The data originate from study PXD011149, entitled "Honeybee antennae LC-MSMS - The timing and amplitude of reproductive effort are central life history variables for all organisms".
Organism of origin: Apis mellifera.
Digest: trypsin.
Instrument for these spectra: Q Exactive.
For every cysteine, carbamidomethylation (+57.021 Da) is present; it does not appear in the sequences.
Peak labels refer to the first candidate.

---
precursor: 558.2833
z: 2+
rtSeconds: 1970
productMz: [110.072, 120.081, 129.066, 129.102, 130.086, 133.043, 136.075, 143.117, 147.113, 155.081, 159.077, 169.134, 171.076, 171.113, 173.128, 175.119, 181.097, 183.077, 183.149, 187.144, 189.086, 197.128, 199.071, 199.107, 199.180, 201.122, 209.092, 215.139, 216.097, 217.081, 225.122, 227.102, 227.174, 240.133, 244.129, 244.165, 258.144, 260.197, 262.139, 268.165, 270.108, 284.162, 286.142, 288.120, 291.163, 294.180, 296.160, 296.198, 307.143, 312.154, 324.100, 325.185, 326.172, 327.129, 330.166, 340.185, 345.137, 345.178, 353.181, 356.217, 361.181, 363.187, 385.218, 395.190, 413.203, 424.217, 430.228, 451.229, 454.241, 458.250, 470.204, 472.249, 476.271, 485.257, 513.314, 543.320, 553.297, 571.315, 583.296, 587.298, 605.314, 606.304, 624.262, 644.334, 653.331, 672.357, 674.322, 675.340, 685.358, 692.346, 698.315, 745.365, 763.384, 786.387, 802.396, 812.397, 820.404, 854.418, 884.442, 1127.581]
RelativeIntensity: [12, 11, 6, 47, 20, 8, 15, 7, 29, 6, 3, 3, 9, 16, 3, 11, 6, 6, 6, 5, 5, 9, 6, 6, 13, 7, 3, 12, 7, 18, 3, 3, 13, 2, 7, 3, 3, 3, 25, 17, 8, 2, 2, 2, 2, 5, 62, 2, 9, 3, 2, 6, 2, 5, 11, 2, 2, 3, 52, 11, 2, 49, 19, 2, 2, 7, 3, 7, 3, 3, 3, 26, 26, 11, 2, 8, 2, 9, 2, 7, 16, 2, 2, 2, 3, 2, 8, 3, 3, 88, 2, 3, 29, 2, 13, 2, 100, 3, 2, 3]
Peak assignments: 129.066 (int. GA), 129.102 (y1-H2O), 130.086 (y1-NH3), 143.117 (int. LG-CO), 147.113 (y1), 155.081 (a2), 159.077 (int. AS), 171.113 (int. LG), 183.077 (b2), 187.144 (int. LT-CO), 189.086 (int. SE-CO), 197.128 (int. LT-H2O), 199.071 (int. SE-H2O), 215.139 (int. LT), 216.097 (int. GAS), 217.081 (int. SE), 244.129 (y2-H2O), 262.139 (y2), 268.165 (a3), 270.108 (int. ASE-H2O), 288.120 (int. ASE), 296.160 (b3), 312.154 (int. SEL-H2O), 325.185 (a4), 330.166 (int. SEL), 345.178 (y3-H2O), 353.181 (b4), 363.187 (y3), 424.217 (b5), 476.271 (y4), 587.298 (y5-H2O), 605.314 (y5), 692.346 (y6), 745.365 (y7-H2O), 763.384 (y7), 802.396 (y8-H2O), 820.404 (y8), 854.418 (b9)
Shortlist:
* [Gln->pyro-Glu]-QALGASELTDK (99%)
Elemental formula: C47H78N12O19
Calculated monoisotopic mass: 1114.5506 Da
Organism: Apis mellifera
Measured neutral mass: 1114.552 Da